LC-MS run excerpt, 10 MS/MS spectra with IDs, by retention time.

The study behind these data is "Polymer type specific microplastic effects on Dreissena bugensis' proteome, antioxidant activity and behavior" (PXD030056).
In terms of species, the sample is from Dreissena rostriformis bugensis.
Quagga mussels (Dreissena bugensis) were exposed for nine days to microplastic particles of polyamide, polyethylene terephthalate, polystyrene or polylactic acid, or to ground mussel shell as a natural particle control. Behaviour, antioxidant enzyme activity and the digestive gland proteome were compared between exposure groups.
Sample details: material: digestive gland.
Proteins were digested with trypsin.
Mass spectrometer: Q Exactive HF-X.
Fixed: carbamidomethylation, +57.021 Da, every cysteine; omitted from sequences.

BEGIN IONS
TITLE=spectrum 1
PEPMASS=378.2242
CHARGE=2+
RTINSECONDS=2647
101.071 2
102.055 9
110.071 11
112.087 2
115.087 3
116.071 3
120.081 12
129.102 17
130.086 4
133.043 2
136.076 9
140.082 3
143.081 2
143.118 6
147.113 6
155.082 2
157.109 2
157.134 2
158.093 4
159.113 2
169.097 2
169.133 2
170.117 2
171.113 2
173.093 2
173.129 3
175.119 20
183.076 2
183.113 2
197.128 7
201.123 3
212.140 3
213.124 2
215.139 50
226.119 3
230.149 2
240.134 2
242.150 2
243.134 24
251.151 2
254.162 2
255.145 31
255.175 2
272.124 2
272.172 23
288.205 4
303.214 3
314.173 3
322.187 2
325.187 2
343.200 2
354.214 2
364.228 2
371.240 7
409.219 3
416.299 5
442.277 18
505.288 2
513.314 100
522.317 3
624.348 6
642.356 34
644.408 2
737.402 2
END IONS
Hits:
#1 LEAAVPR, probability 99%
Mods: none | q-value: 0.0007 | Precursor neutral mass: 754.434 Da
Peaks accounted for:
| m/z | ion |
|---|---|
| 513.314 | y(5) |
| 215.139 | a(2) |
| 642.356 | y(6) |
| 255.145 | y(2)-NH3 |
| 243.134 | b(2) |
| 272.172 | y(2) |
| 175.119 | y(1) |
| 442.277 | y(4) |
| 102.055 | immonium E |
| 371.240 | y(3) |
| 197.128 | internal VP |
| 624.348 | y(6)-H2O |
| 143.118 | internal AV-CO |
| 158.093 | y(1)-NH3 |
| 115.087 | internal AA-CO |
| 314.173 | b(3) |
| 272.124 | internal EAA |
| 112.087 | immonium R-NH3 |
| 171.113 | internal AV |
| 254.162 | y(2)-H2O |
| 354.214 | y(3)-NH3 |
| 169.133 | internal VP-CO |
| 157.109 | y(1)-H2O |
| 143.081 | internal AA |
| 242.150 | internal AAV |

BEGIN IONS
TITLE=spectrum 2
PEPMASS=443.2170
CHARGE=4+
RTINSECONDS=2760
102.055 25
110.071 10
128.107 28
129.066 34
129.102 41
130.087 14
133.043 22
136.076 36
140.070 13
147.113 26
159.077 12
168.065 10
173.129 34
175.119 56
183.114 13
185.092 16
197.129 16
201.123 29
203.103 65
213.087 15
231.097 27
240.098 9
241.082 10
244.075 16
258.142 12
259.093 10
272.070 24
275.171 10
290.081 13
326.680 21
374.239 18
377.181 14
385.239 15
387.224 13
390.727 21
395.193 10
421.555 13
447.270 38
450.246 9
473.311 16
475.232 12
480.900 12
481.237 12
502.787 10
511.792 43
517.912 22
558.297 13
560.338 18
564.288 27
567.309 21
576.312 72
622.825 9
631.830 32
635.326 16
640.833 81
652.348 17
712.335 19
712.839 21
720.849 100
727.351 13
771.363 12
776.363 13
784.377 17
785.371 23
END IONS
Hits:
#1 VTECEEEIKGYTRR, probability 99%
Mods: only the fixed ones | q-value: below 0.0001 | Source protein: Tropomyosin (DPMN_114642, A0A9D4QRY0) | Precursor neutral mass: 1768.839 Da
Peaks accounted for:
| m/z | ion |
|---|---|
| 720.849 | y(11)^2+ |
| 640.833 | y(10)^2+ |
| 576.312 | y(9)^2+ |
| 203.103 | internal TE-CO |
| 175.119 | y(1) |
| 511.792 | y(8)^2+ |
| 447.270 | y(7)^2+ |
| 136.076 | immonium Y |
| 173.129 | a(2) |
| 631.830 | y(10)-H2O^2+ |
| 201.123 | b(2) |
| 231.097 | internal TE |
| 102.055 | immonium E |
| 272.070 | internal EC-H2O |
| 785.371 | y(12)^2+ |
| 133.043 | immonium C(cam) |
| 390.727 | y(6)^2+ |
| 712.839 | y(11)-NH3^2+ M+1 |
| 326.680 | y(5)^2+ |
| 567.309 | y(9)-H2O^2+ |
| 712.335 | y(11)-NH3^2+ |
| 652.348 | y(5) |
| 635.326 | y(5)-NH3 |
| 213.087 | internal TE-H2O |
| 290.081 | internal EC |
| 183.114 | b(2)-H2O |
| 776.363 | y(12)-H2O^2+ |
| 481.237 | y(11)^3+ M+1 |
| 480.900 | y(11)^3+ |
| 241.082 | internal EE-H2O |
| 259.093 | internal EE |
| 502.787 | y(8)-H2O^2+ |

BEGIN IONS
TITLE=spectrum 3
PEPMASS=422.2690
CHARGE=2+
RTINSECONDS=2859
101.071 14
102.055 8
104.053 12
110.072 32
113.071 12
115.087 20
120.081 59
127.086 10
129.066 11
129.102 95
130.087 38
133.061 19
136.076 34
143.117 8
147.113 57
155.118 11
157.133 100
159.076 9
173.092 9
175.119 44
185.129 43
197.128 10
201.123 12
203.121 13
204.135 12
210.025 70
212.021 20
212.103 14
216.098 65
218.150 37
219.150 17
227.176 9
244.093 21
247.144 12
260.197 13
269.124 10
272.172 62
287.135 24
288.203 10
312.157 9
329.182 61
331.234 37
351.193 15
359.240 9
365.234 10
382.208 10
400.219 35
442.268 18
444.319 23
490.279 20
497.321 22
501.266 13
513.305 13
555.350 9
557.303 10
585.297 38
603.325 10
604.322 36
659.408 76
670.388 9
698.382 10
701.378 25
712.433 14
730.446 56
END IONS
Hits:
#1 LASQIIAK, probability 99%
Mods: none | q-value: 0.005 | Precursor neutral mass: 842.523 Da
Peaks accounted for:
| m/z | ion |
|---|---|
| 157.133 | a(2) |
| 129.102 | y(1)-H2O |
| 659.408 | y(6) |
| 329.182 | internal SQI |
| 147.113 | y(1) |
| 730.446 | y(7) |
| 185.129 | b(2) |
| 130.087 | y(1)-NH3 |
| 331.234 | y(3) |
| 218.150 | y(2) |
| 400.219 | b(4) |
| 287.135 | internal ASQ |
| 444.319 | y(4) |
| 442.268 | internal SQII |
| 712.433 | y(7)-H2O |
| 101.071 | immonium Q |
| 513.305 | b(5) |
| 201.123 | y(2)-NH3 |
| 269.124 | internal ASQ-H2O |
| 382.208 | b(4)-H2O |
| 555.350 | y(5)-NH3 |

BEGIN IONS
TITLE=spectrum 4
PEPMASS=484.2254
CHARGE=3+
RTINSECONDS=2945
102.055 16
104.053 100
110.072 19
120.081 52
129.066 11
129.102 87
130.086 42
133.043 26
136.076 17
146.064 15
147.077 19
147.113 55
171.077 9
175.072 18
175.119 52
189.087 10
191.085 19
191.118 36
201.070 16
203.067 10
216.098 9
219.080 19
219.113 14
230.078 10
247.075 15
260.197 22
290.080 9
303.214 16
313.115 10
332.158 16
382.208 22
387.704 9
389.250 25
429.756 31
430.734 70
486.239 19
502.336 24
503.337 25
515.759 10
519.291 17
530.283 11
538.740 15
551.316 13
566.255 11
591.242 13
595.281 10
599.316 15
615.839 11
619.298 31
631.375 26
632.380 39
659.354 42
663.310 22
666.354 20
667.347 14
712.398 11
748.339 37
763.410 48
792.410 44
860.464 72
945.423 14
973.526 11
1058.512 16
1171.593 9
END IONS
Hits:
#1 MDNTEPPFSEKR, probability 99%
Mods: none | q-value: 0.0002 | Precursor neutral mass: 1449.654 Da
Peaks accounted for:
| m/z | ion |
|---|---|
| 104.053 | immonium M |
| 860.464 | y(7) |
| 430.734 | y(7)^2+ |
| 120.081 | immonium F |
| 175.119 | y(1) |
| 763.410 | y(6) |
| 382.208 | y(6)^2+ |
| 666.354 | y(5) |
| 219.080 | a(2) |
| 519.291 | y(4) |
| 303.214 | y(2) |
| 332.158 | internal PFS |
| 102.055 | immonium E |
| 247.075 | b(2) |

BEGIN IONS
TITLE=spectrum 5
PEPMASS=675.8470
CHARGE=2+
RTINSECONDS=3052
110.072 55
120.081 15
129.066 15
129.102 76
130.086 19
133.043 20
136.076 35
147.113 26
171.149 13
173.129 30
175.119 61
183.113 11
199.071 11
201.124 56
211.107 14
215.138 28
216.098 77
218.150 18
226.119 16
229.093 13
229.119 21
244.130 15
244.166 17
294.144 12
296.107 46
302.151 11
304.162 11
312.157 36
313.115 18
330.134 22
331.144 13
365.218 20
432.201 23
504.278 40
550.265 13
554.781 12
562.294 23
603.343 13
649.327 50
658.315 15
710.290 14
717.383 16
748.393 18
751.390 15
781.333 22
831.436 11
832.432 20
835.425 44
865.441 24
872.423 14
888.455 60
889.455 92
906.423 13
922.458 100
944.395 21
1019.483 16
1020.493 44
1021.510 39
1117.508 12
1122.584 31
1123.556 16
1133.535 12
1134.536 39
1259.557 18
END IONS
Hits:
#1 LEDKNSGELFAK, probability 90%
Mods: none | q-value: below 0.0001 | Source protein: NECAP PHear domain-containing protein (DPMN_119947, A0A9D4GJ14) | Precursor neutral mass: 1349.679 Da
Peaks accounted for:
| m/z | ion |
|---|---|
| 129.102 | y(1)-H2O |
| 201.124 | y(2)-NH3 |
| 215.138 | a(2) |
| 147.113 | y(1) |
| 865.441 | y(8) |
| 365.218 | y(3) |
| 130.086 | y(1)-NH3 |
| 218.150 | y(2) |
| 751.390 | y(7) |
| 120.081 | immonium F |
| 1133.535 | b(10) |
| 554.781 | y(10)^2+ |
Probable co-eluting peptide: TNNMGNNVSLER (2+), giving y(1) 175.119, b(2) 216.098, y(2) 304.162, y(4) 504.278, y(5) 603.343, y(6) 717.383, y(7) 831.436, y(8) 888.455

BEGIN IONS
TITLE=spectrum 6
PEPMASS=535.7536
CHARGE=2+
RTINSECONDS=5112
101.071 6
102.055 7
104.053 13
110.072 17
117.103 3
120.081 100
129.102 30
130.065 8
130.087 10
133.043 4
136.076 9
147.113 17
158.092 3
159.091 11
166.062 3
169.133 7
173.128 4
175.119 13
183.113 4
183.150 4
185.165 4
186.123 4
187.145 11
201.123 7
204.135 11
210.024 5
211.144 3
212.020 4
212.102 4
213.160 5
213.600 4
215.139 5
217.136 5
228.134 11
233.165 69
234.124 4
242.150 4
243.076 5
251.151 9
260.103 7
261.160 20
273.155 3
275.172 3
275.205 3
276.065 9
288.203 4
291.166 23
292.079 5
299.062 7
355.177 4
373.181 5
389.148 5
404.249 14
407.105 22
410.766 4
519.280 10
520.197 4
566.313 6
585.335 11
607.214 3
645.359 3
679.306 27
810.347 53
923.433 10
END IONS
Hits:
#1 FLMCDLSGK, probability 99%
Mods: only the fixed ones | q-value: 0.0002 | Source protein: Uncharacterized protein (DPMN_163179, A0A9D4ERL0) | Precursor neutral mass: 1069.493 Da
Peaks accounted for:
| m/z | ion |
|---|---|
| 120.081 | immonium F |
| 233.165 | a(2) |
| 810.347 | y(7) |
| 129.102 | y(1)-H2O |
| 679.306 | y(6) |
| 291.166 | y(3) |
| 407.105 | internal MCD |
| 261.160 | b(2) |
| 147.113 | y(1) |
| 404.249 | y(4) |
| 104.053 | immonium M |
| 204.135 | y(2) |
| 519.280 | y(5) |
| 923.433 | y(8) |
| 130.087 | y(1)-NH3 |
| 276.065 | internal CD |
| 201.123 | internal LS |
| 389.148 | internal CDL |
| 292.079 | internal MC |
| 133.043 | immonium C(cam) |
| 173.128 | internal LS-CO |
| 183.113 | internal LS-H2O |
| 186.123 | y(2)-H2O |
| 273.155 | y(3)-H2O |

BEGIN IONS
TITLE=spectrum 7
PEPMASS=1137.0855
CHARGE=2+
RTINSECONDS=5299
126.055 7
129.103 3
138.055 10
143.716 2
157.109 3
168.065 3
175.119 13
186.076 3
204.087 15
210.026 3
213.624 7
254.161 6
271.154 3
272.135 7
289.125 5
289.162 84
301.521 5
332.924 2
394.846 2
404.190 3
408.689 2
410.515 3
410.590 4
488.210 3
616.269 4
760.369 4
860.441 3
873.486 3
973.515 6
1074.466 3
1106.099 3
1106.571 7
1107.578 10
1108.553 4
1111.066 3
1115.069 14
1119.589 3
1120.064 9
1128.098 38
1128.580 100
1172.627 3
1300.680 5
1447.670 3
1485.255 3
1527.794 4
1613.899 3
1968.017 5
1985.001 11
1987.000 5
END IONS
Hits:
#1 RPYTQNLGLQELNIQTDNR, probability 90%
Mods: none | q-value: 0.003 | Source protein: Dihydrolipoyl dehydrogenase (DPMN_117738, A0A9D4GJK4) | Precursor neutral mass: 2272.156 Da
Peaks accounted for:
| m/z | ion |
|---|---|
| 1128.580 | precursor-NH3^2+ |
| 289.162 | y(2) |
| 1128.098 | precursor-H2O^2+ |
| 175.119 | y(1) |
| 1985.001 | b(17) |
| 272.135 | y(2)-NH3 |
| 973.515 | y(8) |
| 254.161 | b(2) |
| 1968.017 | b(17)-NH3 |
| 1300.680 | b(11) |
| 616.269 | y(5)-NH3 |
| 1527.794 | b(13) |
| 760.369 | b(6) |
| 157.109 | y(1)-H2O |
| 404.190 | y(3) |
| 488.210 | y(4)-NH3 |

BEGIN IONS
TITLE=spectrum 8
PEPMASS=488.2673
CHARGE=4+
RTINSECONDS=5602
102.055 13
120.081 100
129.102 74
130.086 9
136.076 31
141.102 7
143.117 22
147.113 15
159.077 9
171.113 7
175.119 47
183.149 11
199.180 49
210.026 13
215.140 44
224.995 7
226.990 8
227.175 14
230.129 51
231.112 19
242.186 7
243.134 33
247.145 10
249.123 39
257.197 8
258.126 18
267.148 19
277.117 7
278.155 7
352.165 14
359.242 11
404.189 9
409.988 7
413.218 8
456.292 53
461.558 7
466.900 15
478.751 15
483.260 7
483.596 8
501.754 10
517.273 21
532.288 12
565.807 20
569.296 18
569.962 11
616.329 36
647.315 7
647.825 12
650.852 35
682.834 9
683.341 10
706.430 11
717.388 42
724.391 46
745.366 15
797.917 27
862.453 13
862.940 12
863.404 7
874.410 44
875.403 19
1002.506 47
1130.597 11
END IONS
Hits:
#1 ILEFFGLKKEECPAIR, probability 99%
Mods: only the fixed ones | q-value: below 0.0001 | Source protein: Protein disulfide-isomerase (DPMN_032325, A0A9D4M3R1) | Precursor neutral mass: 1949.040 Da
Peaks accounted for:
| m/z | ion |
|---|---|
| 120.081 | immonium F |
| 456.292 | y(4) |
| 199.180 | a(2) |
| 175.119 | y(1) |
| 1002.506 | y(8) |
| 724.391 | y(12)^2+ |
| 874.410 | y(7) |
| 215.140 | internal LE-CO |
| 249.123 | internal EF-CO |
| 616.329 | y(5) |
| 650.852 | y(11)^2+ |
| 243.134 | internal LE |
| 797.917 | y(13)^2+ |
| 143.117 | internal GL-CO |
| 565.807 | y(9)^2+ |
| 745.366 | y(6) |
| 227.175 | b(2) |
| 352.165 | internal FFG |
| 102.055 | immonium E |
| 862.453 | y(14)^2+ |
| 532.288 | y(13)^3+ |
| 1130.597 | y(9) |
| 359.242 | y(3) |
| 501.754 | y(8)^2+ |
| 483.596 | y(12)^3+ M+1 |
| 257.197 | internal KK |
| 242.186 | internal LK |
| 277.117 | internal EF |
| 171.113 | internal GL |
| 483.260 | y(12)^3+ |

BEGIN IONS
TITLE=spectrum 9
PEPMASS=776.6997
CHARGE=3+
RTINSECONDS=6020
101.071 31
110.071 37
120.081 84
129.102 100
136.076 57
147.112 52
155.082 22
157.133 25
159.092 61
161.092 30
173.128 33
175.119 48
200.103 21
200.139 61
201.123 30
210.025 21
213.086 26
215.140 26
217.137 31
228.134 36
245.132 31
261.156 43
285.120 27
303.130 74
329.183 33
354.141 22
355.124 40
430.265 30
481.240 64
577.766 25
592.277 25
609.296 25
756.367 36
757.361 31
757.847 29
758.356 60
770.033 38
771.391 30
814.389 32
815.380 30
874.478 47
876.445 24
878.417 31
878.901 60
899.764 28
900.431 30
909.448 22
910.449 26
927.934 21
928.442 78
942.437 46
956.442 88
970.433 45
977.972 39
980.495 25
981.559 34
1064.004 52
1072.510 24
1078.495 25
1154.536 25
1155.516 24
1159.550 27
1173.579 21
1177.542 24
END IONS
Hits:
#1 TSDIPNRFENPDWFQGYGGK, probability 90%
Mods: none | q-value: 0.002 | Source protein: Uncharacterized protein (DPMN_121588, A0A9D4JPN7) | Precursor neutral mass: 2327.077 Da
Peaks accounted for:
| m/z | ion |
|---|---|
| 129.102 | y(1)-H2O |
| 956.442 | y(16)^2+ |
| 120.081 | immonium F |
| 481.240 | y(5) |
| 159.092 | immonium W |
| 758.356 | internal PNRFEN |
| 136.076 | immonium Y |
| 147.112 | y(1) |
| 942.437 | y(8) |
| 261.156 | y(3) |
| 756.367 | y(7) |
| 101.071 | immonium Q |
| 161.092 | a(2) |
| 1154.536 | y(10) |
| 577.766 | y(10)^2+ |
| 592.277 | y(6)-NH3 |
| 609.296 | y(6) |

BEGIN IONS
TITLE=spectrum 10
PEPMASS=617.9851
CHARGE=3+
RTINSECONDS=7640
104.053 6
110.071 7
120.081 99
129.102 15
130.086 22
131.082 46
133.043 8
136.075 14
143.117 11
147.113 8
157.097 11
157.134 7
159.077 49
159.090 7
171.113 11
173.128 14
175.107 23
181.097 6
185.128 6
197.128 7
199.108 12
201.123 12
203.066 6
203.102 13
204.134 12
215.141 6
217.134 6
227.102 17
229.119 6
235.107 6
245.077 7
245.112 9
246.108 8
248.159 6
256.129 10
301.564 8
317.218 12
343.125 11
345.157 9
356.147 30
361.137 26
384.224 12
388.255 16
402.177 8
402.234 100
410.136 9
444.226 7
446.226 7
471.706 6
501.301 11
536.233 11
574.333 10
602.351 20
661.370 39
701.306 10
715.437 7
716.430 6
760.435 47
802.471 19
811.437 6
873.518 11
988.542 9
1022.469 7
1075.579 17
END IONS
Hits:
#1 TTPEEPTFFSLTVPGTK, probability 99%
Mods: none | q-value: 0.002 | Source protein: Hcy-binding domain-containing protein (DPMN_160246, A0A9D4INK9) | Precursor neutral mass: 1850.933 Da
Peaks accounted for:
| m/z | ion |
|---|---|
| 402.234 | y(4) |
| 120.081 | immonium F |
| 356.147 | internal PEE |
| 175.107 | a(2) |
| 130.086 | y(1)-NH3 |
| 602.351 | y(6) |
| 802.471 | y(8) |
| 129.102 | y(1)-H2O |
| 203.102 | b(2) |
| 384.224 | y(4)-H2O |
| 501.301 | y(5) |
| 256.129 | internal PGT |
| 147.113 | y(1) |
| 715.437 | y(7) |
| 248.159 | y(2) |